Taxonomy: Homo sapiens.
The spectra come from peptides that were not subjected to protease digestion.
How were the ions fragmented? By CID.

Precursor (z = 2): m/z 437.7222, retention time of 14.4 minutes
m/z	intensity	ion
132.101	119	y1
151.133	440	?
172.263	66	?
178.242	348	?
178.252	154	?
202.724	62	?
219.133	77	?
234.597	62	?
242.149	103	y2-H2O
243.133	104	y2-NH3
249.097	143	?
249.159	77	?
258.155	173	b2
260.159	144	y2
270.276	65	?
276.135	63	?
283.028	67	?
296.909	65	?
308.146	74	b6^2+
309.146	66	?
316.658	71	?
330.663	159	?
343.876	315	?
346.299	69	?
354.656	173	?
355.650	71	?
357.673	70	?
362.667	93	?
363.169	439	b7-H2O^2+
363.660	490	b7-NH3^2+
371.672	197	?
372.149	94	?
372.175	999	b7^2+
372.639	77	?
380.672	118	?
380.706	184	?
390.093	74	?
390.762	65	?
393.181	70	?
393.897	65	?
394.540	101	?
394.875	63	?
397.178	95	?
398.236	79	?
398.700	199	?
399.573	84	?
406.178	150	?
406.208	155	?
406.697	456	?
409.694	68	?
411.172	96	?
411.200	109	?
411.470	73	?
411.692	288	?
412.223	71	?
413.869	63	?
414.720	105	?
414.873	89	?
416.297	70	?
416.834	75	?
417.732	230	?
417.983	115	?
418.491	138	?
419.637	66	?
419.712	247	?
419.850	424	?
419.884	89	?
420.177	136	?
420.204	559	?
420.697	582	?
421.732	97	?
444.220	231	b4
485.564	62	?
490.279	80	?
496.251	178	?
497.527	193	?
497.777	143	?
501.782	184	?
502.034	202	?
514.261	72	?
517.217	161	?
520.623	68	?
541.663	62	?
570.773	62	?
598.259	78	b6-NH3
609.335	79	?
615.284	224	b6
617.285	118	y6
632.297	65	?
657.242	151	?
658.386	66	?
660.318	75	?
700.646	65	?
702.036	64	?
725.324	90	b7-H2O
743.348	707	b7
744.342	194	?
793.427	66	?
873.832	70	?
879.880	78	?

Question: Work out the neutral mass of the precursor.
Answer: By the relation M = (m/z − 1.00728) × 2, M is 873.430 Da.

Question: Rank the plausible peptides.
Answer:
1) TRADGNQL [probable]